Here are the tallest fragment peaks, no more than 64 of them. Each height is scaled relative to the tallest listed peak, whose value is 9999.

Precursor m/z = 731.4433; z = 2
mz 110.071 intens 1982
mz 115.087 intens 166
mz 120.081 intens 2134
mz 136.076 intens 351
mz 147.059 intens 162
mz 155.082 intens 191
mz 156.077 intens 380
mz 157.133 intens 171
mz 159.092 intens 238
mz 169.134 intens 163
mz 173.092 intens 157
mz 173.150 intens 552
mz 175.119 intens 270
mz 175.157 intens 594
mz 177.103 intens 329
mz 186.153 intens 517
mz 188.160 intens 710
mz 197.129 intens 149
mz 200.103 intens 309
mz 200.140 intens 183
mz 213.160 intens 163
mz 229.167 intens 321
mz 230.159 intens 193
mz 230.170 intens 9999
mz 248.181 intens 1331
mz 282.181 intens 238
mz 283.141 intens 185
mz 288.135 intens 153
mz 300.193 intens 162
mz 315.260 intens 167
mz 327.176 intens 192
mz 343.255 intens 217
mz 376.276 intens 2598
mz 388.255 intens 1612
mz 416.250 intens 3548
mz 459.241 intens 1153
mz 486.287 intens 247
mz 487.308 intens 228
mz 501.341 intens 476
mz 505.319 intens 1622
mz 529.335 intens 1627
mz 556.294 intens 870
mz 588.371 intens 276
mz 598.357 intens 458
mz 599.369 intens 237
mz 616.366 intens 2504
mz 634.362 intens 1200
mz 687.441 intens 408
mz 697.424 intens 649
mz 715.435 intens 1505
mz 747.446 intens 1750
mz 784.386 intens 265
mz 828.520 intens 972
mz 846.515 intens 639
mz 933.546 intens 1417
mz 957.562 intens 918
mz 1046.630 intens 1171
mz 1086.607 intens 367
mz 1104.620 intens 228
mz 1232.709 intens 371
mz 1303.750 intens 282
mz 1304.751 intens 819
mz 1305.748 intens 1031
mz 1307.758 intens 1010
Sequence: (tmt)-WLSVLEEK(tmt)
Reliability: 99%
Alternative assignments: -
PTMs: a TMT 6/10/11-plex tag on the N-terminus and a TMT 6/10/11-plex tag on K8; Theoretical neutral mass: 1460.8645 Da; Source protein: Acetoacetyl-CoA synthetase (AACS, Q86V21); Location: 384-391; Species: Homo sapiens; Precursor neutral mass: 1460.872 Da; Order not fixed by the main ion series: none
Marked peaks:
imm W: 159.092
internal VL: 213.160
whole tag: 230.170
internal LSV-H2O: 282.181
internal LSV: 300.193
y1: 376.276
a1: 388.255
b1: 416.250
y2-H2O: 487.308
a2: 501.341
y2: 505.319
b2: 529.335
a3: 588.371
b3-H2O: 598.357
b3: 616.366
y3: 634.362
a4: 687.441
b4-H2O: 697.424
b4: 715.435
y4: 747.446
b5: 828.520
y5: 846.515
y6: 933.546
b6: 957.562
y7: 1046.630
b7: 1086.607

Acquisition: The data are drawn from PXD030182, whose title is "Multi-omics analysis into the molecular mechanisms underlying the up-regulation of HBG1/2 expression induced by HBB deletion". The sample material stems from Homo sapiens. The sample: strain: HUDEP2; material: cells; mixed conditions: wild type and HBB knockout. Proteolysis was carried out with trypsin. Tandem mass spectra were obtained on LTQ Orbitrap by means of HCD fragmentation.